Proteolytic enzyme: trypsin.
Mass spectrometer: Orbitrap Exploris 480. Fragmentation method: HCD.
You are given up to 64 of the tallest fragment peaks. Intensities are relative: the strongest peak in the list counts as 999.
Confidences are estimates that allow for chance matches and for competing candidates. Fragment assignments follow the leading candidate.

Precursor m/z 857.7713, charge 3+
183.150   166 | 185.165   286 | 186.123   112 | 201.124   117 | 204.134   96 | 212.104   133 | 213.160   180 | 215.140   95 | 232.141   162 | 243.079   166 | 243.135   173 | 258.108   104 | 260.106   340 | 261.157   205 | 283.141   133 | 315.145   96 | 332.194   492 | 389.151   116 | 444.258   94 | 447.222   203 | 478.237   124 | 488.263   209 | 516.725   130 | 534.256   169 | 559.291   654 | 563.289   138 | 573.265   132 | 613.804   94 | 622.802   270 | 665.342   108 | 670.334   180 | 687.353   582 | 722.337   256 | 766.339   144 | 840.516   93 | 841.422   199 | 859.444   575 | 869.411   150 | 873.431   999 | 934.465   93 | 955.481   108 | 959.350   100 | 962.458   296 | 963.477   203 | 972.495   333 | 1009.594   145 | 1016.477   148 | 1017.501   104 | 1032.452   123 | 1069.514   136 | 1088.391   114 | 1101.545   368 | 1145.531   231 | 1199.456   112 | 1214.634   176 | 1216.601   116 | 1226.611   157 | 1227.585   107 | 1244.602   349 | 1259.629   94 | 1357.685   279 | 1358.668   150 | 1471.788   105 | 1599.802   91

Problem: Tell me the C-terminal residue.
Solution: Arginine, written R.

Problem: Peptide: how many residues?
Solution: 24 residues.

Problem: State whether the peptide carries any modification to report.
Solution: Yes - deamidation on N5.

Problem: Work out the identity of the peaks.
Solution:
232.14  y2
488.26  y5
559.29  y6
687.35  y7
873.43  y8
972.50  y9
1101.55  y10
1214.63  y11
213.16  b2
766.34  b7
962.46  b9
1244.60  b12
622.80  b12^2
1357.69  b13
1599.80  b15
670.33  y7-NH3
955.48  y9-NH3
478.24  y9-NH3^2
1227.59  b12-NH3
613.80  b12-H2O^2
841.42  b16-NH3^2
934.47  b17-NH3^2
185.17  a2
1216.60  a12
212.10  int. PN
215.14  int. IE-CO
243.14  int. IE
283.14  int. PNA
315.15  int. WQ

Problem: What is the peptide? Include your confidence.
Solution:
1. VLDEN[Deamidated]GHPVPNALIEVWQANAAGR	0.90